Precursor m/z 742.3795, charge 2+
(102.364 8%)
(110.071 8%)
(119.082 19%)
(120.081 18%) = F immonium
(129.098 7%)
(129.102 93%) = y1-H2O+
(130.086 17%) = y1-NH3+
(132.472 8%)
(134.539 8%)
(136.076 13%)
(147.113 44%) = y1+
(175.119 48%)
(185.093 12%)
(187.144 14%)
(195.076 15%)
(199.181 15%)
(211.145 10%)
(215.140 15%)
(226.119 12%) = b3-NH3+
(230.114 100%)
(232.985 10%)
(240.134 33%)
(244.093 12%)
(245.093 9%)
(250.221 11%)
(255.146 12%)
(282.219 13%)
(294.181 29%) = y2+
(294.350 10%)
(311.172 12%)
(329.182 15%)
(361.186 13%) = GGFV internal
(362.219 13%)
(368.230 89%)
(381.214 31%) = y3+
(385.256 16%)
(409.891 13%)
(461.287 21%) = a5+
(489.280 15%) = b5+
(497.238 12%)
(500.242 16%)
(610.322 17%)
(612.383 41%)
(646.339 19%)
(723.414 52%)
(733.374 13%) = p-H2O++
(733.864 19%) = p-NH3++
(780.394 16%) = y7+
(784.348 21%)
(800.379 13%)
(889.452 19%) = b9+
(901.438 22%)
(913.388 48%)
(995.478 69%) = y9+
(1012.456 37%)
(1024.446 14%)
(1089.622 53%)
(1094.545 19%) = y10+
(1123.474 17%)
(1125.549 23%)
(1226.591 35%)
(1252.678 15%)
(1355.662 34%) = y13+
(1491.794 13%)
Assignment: KGGFVSQANVDSFK 0.99
Mods: none
Theoretical neutral mass: 1482.7467 Da
Intensity explained: 32%
Backbone bonds with an ion: 8 of 13
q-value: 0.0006
Neutral mass: 1482.744 Da
Order not fixed by the main ion series: G2-F4, S6-Q7, A8-N9, V10-D11

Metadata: The sample analysed here came from Prevotella intermedia ATCC 25611 = DSM 20706. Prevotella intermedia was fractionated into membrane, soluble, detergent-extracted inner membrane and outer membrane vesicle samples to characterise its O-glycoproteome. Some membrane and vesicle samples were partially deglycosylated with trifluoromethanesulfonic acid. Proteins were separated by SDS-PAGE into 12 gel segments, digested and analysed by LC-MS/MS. Conditions of this sample: strain: ATCC 25611. Peptides were produced with trypsin as the protease. Acquisition was done on Orbitrap Fusion Lumos.